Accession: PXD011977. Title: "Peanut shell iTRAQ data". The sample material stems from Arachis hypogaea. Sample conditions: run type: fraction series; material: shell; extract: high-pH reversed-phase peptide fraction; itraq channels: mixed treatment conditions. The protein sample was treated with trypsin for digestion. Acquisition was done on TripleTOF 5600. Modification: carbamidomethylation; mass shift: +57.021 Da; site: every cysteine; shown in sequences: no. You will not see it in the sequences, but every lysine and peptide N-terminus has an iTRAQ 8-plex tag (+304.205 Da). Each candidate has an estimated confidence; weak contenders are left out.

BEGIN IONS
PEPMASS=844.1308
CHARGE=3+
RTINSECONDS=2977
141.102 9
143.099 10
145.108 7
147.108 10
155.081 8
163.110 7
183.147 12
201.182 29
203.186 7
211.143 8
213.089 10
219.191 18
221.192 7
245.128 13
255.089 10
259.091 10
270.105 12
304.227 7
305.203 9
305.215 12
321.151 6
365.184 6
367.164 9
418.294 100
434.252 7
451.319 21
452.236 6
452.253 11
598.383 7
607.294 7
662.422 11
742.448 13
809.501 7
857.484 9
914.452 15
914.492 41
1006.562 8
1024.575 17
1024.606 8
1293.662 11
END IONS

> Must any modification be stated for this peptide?
Yes, it is modified: deamidation on N14.

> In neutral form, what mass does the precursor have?
By the relation M = (m/z − 1.00728) × 3, M is 2529.371 Da.

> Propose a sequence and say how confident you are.
LPFFSQPDGPLIGN(deam)GSFK, 0.98

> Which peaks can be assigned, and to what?
ion	m/z
y1 +K	451.319
y2 +F	598.383
y4 +GS	742.448
y5 +N(deam)	857.484
y6 +G	914.492
b1 +L	418.294
b3 +PF	662.422
b4 +F	809.501
b6 +SQ	1024.575
b9 +PDG	1293.662
b6-H2O	1006.562
internal GP	155.081
internal PL	211.143
internal PD	213.089
internal PF	245.128
internal PDGP	367.164
tag ion	305.215

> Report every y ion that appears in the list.
y1, y2, y4, y5 and y6.

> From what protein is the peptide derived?
Tripeptidyl-peptidase 2 (Ahy_A09g042494, A0A445BG52), residues 1045 to 1062; it is shared, with other genes numbering 2.

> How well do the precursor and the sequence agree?
The theoretical m/z is 844.1316, which gives an error of -0.9 ppm.

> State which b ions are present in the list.
b1, b3, b4, b6 and b9.